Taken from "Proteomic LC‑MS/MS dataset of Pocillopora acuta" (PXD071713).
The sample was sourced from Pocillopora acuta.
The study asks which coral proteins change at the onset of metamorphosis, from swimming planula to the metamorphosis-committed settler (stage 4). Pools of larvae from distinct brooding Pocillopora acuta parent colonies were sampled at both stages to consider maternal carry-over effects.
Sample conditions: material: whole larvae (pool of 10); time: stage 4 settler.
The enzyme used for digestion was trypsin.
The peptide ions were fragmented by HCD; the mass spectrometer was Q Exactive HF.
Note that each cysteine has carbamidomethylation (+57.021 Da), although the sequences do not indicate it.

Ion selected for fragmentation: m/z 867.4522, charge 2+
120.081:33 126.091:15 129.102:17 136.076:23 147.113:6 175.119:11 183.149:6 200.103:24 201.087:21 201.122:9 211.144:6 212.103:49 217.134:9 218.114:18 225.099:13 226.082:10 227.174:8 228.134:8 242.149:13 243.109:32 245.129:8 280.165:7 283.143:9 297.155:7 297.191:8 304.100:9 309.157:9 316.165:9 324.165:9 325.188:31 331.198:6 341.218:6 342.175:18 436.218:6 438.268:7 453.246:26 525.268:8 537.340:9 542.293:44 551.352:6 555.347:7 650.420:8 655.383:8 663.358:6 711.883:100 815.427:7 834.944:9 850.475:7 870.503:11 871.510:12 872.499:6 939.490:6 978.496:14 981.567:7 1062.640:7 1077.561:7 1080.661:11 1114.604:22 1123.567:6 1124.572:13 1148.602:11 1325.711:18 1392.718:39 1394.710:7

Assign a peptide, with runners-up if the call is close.
QNVPFAVYSSFSFIK
Probability: 99%

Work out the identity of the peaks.
120.08	imm(F)
129.10	y1-H2O
136.08	imm(Y)
147.11	y1
225.10	b2-H2O
226.08	b2-NH3
243.11	b2
316.17	internal PFA
324.17	b3-H2O
342.18	b3
815.43	y7
978.50	y8
1077.56	y9
1148.60	y10
1392.72	y12
Probably co-isolated: LLAGVTIAQGGVLPNIQA/2 at m/z 868.01, with y2 218.11, b2 227.17, y3 331.20, y5 542.29, b6 555.35, b11 981.57